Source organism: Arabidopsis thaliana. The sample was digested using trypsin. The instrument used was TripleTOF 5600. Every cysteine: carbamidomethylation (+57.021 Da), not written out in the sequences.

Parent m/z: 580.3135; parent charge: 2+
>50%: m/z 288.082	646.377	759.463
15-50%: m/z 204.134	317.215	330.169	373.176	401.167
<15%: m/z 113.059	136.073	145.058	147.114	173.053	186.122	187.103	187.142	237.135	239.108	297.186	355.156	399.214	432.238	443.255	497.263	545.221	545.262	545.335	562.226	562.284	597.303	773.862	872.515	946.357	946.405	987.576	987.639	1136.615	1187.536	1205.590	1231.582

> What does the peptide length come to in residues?
It contains 11 residues.

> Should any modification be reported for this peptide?
Affirmative: deamidation on N1.

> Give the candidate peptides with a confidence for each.
1) N[+0.9840]GDIITIDIGK | 98%

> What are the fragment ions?
147.114 y1+; 204.134 y2+; 317.215 y3+; 432.238 y4+; 545.335 y5+; 646.377 y6+; 759.463 y7+; 987.576 y9+; 173.053 b2+; 288.082 b3+; 401.167 b4+; 186.122 y2-H2O+; 145.058 a2+

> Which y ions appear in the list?
y1, y2, y3, y4, y5, y6, y7 and y9.

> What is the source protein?
Dihydroxy-acid dehydratase, chloroplastic (DHAD, Q9LIR4), residues 549 to 559 (shared; other genes: 1).

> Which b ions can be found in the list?
b2, b3 and b4.

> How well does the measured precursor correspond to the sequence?
Against the calculated m/z of 580.3139, the error is -0.7 ppm.